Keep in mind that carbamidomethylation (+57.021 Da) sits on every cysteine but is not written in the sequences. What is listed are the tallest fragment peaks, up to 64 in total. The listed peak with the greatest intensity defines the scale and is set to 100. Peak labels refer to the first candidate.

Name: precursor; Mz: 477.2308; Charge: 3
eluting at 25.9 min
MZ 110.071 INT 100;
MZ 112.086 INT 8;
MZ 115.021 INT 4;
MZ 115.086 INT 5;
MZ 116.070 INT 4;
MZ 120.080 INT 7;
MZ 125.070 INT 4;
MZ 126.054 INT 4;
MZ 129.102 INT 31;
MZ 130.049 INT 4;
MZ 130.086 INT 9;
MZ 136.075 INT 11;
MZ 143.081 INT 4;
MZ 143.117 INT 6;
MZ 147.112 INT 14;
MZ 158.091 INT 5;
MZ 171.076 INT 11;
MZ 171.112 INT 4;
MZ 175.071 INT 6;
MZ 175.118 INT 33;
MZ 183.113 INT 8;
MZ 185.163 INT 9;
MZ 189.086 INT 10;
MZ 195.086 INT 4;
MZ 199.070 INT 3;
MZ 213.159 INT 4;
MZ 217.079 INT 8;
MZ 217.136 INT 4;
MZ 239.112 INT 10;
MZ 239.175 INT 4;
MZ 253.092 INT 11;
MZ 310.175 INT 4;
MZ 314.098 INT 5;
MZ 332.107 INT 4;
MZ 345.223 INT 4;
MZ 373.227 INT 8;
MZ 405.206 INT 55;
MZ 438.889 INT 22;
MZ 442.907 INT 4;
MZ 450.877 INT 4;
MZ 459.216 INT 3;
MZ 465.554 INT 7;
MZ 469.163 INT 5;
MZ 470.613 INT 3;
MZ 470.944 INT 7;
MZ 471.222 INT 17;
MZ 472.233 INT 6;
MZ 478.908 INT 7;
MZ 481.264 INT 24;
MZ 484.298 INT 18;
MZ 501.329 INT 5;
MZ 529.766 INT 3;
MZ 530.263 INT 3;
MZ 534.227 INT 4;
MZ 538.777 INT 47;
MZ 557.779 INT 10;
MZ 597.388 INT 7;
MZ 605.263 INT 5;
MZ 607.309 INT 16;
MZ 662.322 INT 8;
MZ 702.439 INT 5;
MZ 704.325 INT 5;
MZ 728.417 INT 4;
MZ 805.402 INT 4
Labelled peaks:
175.118 → y1 +R
501.329 → y4 +GLR
373.227 → y6^2 +ML
481.264 → y8^2 +SE
538.777 → y9^2 +D
607.309 → y10^2 +H
405.206 → y10^3
438.889 → y11^3 +T
217.079 → b2 +N(deam)T
469.163 → b4 +HD
158.091 → y1-NH3
484.298 → y4-NH3
597.388 → y5-NH3
728.417 → y6-NH3
529.766 → y9-H2O^2
530.263 → y9-NH3^2
199.070 → b2-H2O
189.086 → a2
471.222 → prec-H2O^3
143.117 → int LG-CO
171.112 → int LG
239.112 → int TH
253.092 → int HD
314.098 → int DSE-H2O
332.107 → int DSE
110.071 → imm H
112.086 → imm R-NH3
Putative peptide: N(deam)THDSEMLGLRR
Conf.: high, 95%
Modified residues: deamidation on N1 | Elemental formula: C57H96N20O21S | Calculated monoisotopic mass: 1428.6780 Da | Precursor error: -5.2 ppm | Intensity explained: 65% | From protein: Isoform 7 of Protein polybromo-1 (PBRM1, Q86U86-7) | Protein positions: 515-526 | Taxon: Homo sapiens

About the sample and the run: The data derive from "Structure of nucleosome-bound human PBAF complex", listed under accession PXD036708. The sample is from Homo sapiens. The sample: strain: Expi293F; material: purified recombinant PBAF complex bound to acetylated nucleosome; treatment: DSS cross-linking with ADP-BeF3. Digestion: trypsin. Instrument and fragmentation method: Q Exactive, HCD.